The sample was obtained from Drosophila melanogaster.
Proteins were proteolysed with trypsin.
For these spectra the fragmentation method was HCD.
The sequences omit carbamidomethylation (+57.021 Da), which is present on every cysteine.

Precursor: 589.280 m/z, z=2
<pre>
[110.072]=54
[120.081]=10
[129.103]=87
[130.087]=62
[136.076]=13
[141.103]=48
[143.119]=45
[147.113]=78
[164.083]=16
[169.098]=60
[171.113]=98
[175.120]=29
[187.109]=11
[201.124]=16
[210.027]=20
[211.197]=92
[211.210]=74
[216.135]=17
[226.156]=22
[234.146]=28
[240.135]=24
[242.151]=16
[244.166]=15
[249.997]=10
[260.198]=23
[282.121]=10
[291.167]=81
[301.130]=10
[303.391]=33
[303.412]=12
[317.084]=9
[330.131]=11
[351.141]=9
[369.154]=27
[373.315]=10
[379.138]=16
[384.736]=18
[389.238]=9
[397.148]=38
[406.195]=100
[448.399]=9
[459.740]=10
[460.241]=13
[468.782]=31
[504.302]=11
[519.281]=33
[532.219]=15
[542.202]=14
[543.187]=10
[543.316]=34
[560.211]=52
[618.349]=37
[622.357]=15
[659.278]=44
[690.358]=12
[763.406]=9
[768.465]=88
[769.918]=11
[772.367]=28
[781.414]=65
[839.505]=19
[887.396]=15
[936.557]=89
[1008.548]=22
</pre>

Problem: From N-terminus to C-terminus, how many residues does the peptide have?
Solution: It contains 11 residues.

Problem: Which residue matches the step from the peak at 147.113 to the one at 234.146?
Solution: Taking the difference yields 87.033, in agreement with serine (S), residue mass 87.032.

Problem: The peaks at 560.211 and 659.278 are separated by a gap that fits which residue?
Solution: Delta = 99.067; match: valine (V) (residue mass 99.068).

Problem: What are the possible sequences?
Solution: DGSHYVIN(+0.98)GSK
Probability: 0.99
Other contenders: n/a

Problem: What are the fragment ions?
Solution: y1 = 147.113 | y2 = 234.146 | y3 = 291.167 | y4 = 406.195 | y5 = 519.281 | y6 = 618.349 | y7 = 781.414 | y8(2+) = 459.740 | b4 = 397.148 | b5 = 560.211 | b6 = 659.278 | b7 = 772.367 | b8 = 887.396 | y1-18 = 129.103 | y1-17 = 130.087 | y2-18 = 216.135 | y7-18 = 763.406 | b4-18 = 379.138 | b5-18 = 542.202 | a4 = 369.154 | a5 = 532.219 | GSH internal = 282.121 | imm H = 110.072 | imm Y = 136.076

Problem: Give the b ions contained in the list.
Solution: b4, b5, b6, b7 and b8.

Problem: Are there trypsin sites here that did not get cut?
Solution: None were missed.

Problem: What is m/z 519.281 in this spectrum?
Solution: m/z 519.281 = y5; the last 5 residues (INGSK), charge 1+.